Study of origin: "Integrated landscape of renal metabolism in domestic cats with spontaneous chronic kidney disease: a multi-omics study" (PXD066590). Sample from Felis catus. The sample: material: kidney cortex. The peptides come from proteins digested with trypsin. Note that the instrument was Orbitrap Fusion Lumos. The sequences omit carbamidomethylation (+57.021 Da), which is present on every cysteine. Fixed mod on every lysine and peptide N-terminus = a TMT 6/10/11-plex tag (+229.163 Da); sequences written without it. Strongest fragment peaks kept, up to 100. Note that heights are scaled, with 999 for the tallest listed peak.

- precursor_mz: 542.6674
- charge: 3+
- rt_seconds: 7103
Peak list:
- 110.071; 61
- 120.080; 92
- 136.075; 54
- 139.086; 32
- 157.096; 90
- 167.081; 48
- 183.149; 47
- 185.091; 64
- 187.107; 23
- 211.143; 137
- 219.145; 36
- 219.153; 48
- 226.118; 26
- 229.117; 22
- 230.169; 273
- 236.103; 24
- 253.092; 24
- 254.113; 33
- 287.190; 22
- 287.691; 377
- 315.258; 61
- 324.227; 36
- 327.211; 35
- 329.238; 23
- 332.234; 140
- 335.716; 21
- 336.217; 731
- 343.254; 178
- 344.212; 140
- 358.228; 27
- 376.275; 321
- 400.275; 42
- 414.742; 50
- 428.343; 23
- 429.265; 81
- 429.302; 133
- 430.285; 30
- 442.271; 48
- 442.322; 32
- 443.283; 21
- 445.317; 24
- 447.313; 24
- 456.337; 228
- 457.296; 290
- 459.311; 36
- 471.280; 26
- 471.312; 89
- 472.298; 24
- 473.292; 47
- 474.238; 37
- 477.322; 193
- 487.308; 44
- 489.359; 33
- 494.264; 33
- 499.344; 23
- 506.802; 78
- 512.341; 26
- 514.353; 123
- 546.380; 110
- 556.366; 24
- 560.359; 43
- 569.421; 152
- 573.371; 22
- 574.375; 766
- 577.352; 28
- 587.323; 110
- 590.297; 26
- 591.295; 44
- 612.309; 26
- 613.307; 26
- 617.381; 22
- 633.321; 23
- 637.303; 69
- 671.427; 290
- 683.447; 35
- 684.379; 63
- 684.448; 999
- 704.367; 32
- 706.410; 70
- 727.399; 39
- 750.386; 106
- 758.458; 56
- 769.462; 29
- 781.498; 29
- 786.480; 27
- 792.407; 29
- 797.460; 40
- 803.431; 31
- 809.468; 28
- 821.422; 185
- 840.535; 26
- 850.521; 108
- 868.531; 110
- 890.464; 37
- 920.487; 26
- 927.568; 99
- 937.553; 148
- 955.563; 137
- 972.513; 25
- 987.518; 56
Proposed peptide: LLLDPSSPPTK - 0.99
Modified residues: only the fixed ones
Formula: C69[13C]8H130N14[15N]2O21
Calculated mass: 1624.9806 Da
From protein: Ragulator complex protein LAMTOR1 (LAMTOR1, A0ABI8A7S9)
Species: Felis catus
Observed mass: 1624.980 Da
Order not shown by the fragments: none
Fragment matches:
internal PS-CO 157.096
internal PS-H2O 167.081
internal PS 185.091
internal LD 229.117
intact tag 230.169
y3 2+ 287.691
a1 315.258
y4-H2O 2+ 327.211
y4 2+ 336.217
b1 343.254
y1 376.275
a2 428.343
b2 456.337
y2-H2O 459.311
y2 477.322
y3-H2O 556.366
b3 569.421
y3 574.375
y4 671.427
b4 684.448
y5 758.458
b5 781.498
a6 840.535
b6-H2O 850.521
b6 868.531
a7 927.568
b7-H2O 937.553
b7 955.563